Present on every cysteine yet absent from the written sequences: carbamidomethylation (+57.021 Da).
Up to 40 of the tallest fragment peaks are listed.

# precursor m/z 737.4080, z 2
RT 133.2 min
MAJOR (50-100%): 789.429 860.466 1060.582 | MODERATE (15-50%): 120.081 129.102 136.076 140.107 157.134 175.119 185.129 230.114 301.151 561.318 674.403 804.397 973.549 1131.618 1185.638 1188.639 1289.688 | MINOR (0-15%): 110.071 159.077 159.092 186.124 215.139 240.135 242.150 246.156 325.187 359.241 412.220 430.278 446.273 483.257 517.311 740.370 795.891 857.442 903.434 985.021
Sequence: AITGASLADIMAK[Propionyl]R (prob. 90%)
Modified residues: propionylation on K13; Elemental formula: C63H112N18O20S; Intensity explained: 68%; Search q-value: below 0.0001; Organism: Homo sapiens; Neutral mass: 1472.801 Da
Assigned peaks: 860.466 -> y7 | 1060.582 -> y9 | 789.429 -> y6 | 157.134 -> a2 | 973.549 -> y8 | 1188.639 -> y11 | 1289.688 -> y12 | 674.403 -> y5 | 175.119 -> y1 | 185.129 -> b2 | 561.318 -> y4 | 1131.618 -> y10 | 230.114 -> int. TGA | 483.257 -> b6-H2O | 430.278 -> y3 | 359.241 -> y2 | 215.139 -> int. IT | 159.077 -> int. TG | 325.187 -> b4-H2O

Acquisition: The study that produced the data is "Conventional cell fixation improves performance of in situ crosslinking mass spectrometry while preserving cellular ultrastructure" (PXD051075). Organisms in this study: Escherichia coli and Homo sapiens. The sample: strain: A549; material: cells; treatment: no fixation; dose: 1 mM labeling reagent; time: 30 min labeling; medium: Ham's F-12K with 10% FBS. Cleavage enzyme: trypsin. Instrument: Orbitrap Eclipse, HCD.